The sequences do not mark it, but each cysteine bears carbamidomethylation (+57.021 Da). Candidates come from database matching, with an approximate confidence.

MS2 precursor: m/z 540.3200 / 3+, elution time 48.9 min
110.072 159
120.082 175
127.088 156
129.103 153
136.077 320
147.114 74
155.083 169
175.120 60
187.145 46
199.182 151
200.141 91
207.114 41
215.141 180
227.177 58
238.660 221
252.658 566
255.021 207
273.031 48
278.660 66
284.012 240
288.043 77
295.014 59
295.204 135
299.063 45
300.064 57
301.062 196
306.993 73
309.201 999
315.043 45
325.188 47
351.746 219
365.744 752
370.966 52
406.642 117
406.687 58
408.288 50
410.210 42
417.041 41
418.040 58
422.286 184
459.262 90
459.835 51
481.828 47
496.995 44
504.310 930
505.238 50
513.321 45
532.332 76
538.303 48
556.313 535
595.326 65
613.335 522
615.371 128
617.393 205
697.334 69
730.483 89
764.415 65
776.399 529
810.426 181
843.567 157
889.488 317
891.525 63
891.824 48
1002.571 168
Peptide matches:
  RLPHLLLYGPPGTGK - 90%
Precursor error: +1.6 ppm | Species: Homo sapiens | Neutral mass: 1617.938 Da | Residues the ladder does not order: R1-H4, P11-G14
Explained peaks: {"y1": 147.114, "y5": 459.262, "y6": 556.313, "y6++": 278.660, "y7": 613.335, "y8": 776.399, "y9": 889.488, "y10": 1002.571, "b4": 504.310, "b4++": 252.658, "b5": 617.393, "b5++": 309.201, "b6": 730.483, "b6++": 365.744, "b7": 843.567, "b7++": 422.286, "b9++": 532.332, "y1-H2O": 129.103, "y6-H2O": 538.303, "y7-H2O": 595.326, "b2-NH3++": 127.088, "b3-H2O++": 175.120, "int GP": 155.083, "int LL-CO": 199.182, "int LL": 227.177, "int PPGTG": 410.210, "immonium H": 110.072, "immonium Y": 136.077}

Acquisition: Material from Homo sapiens was analysed. For these spectra the fragmentation method was HCD.